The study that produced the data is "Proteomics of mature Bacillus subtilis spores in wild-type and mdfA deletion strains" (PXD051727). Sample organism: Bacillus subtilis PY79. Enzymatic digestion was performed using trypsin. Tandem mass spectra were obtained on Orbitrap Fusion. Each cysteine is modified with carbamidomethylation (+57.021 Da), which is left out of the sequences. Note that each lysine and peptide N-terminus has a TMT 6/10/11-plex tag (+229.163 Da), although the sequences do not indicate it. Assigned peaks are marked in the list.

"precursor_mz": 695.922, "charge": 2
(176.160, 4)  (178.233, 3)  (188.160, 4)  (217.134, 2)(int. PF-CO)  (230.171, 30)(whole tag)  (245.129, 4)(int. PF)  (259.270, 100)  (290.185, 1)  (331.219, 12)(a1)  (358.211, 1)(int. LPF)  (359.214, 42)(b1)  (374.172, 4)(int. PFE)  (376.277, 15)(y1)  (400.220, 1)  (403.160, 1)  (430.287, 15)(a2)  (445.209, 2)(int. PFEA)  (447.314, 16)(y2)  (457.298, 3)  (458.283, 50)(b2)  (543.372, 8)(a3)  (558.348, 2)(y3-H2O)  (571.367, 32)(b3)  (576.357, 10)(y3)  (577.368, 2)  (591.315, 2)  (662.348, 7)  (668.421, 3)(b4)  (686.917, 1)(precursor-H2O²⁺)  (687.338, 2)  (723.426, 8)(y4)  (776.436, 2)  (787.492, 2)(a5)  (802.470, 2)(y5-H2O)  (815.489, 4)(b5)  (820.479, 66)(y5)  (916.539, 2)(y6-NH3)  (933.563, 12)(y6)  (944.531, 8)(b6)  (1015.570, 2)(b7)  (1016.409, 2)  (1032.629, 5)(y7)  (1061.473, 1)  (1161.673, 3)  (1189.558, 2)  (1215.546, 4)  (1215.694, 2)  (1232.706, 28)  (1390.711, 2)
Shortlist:
1. EVLPFEAK (99%)
Molecular formula: C60[13C]8H109N11[15N]2O17 | Calculated monoisotopic mass: 1389.8273 Da | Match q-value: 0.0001